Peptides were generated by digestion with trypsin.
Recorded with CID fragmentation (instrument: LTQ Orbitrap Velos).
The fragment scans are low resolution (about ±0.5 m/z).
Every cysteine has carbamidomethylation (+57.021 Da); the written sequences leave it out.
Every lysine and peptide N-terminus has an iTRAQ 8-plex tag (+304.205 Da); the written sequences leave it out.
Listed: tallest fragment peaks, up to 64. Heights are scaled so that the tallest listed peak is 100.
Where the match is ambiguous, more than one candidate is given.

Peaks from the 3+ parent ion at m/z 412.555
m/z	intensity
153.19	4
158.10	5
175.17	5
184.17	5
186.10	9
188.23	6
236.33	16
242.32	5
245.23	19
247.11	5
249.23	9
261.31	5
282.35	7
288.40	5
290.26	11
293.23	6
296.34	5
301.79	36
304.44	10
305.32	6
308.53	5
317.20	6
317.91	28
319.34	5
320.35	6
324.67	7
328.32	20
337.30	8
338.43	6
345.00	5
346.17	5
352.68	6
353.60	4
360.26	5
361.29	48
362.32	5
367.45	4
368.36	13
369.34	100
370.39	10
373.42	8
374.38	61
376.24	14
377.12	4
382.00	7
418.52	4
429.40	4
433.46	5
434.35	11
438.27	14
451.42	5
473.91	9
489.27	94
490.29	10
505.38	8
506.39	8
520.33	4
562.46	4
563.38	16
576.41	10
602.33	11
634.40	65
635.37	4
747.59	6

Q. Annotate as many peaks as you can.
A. [(175.17, "y1"), (290.26, "y2"), (361.29, "y3"), (489.27, "y4"), (245.23, "y4²⁺"), (602.33, "y5"), (301.79, "y5²⁺"), (337.30, "y6²⁺"), (434.35, "b1"), (563.38, "b2"), (634.40, "b3"), (317.91, "b3²⁺"), (747.59, "b4"), (374.38, "b4²⁺"), (438.27, "b5²⁺"), (473.91, "b6²⁺"), (236.33, "y4-H2O²⁺"), (328.32, "y6-H2O²⁺"), (362.32, "y3 iso1"), (490.29, "y4 iso1"), (635.37, "b3 iso1")]

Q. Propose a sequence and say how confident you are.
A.
#1 EEALQADR	0.99